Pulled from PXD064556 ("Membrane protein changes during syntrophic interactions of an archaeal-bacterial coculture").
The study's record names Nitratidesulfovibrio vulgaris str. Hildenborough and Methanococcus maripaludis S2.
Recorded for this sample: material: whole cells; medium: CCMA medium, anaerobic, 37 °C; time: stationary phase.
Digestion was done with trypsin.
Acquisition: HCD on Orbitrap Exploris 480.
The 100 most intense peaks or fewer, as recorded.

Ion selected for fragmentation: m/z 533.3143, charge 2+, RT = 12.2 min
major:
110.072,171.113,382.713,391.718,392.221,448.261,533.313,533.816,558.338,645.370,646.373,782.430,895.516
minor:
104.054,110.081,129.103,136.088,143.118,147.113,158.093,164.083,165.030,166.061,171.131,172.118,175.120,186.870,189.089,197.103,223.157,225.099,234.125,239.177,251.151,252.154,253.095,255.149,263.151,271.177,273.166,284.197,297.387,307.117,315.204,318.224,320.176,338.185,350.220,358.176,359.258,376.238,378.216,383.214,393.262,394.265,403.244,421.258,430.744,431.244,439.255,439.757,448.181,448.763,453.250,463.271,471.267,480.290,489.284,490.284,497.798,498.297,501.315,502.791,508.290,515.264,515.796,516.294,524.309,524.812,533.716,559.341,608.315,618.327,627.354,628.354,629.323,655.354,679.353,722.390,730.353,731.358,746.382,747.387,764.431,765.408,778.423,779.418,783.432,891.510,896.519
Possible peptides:
1) AVLHSGGGVLR, 0.99
Monoisotopic mass: 1064.6091 Da; Precursor mass error: +4.7 ppm; Organism: Nitratidesulfovibrio vulgaris
Interpreted peaks:
175.120 y1+
501.315 y5+
558.338 y6+
645.370 y7+
782.430 y8+
391.718 y8++
895.516 y9+
448.261 y9++
497.798 y10++
171.113 b2+
284.197 b3+
421.258 b4+
508.290 b5+
679.353 b8+
778.423 b9+
891.510 b10+
158.093 y1-NH3+
271.177 y2-NH3+
627.354 y7-H2O+
765.408 y8-NH3+
382.713 y8-H2O++
439.255 y9-H2O++
489.284 y10-NH3++
403.244 b4-H2O+
143.118 a2+
393.262 a4+
524.309 precursor-H2O++
533.313 precursor++
197.103 internal-HS-CO
223.157 internal-LH-CO
225.099 internal-HS
251.151 internal-LH
320.176 internal-LHS-H2O
338.185 internal-LHS
350.220 internal-VLH
110.072 imm. H
172.118 b2+ isotope
252.154 internal-LH isotope
383.214 y8-H2O++ isotope
392.221 y8++ isotope
394.265 a4+ isotope
439.757 y9-H2O++ isotope
448.763 y9++ isotope
498.297 y10++ isotope
524.812 precursor-H2O++ isotope
533.816 precursor++ isotope
559.341 y6+ isotope
628.354 y7-H2O+ isotope
646.373 y7+ isotope
783.432 y8+ isotope
896.519 y9+ isotope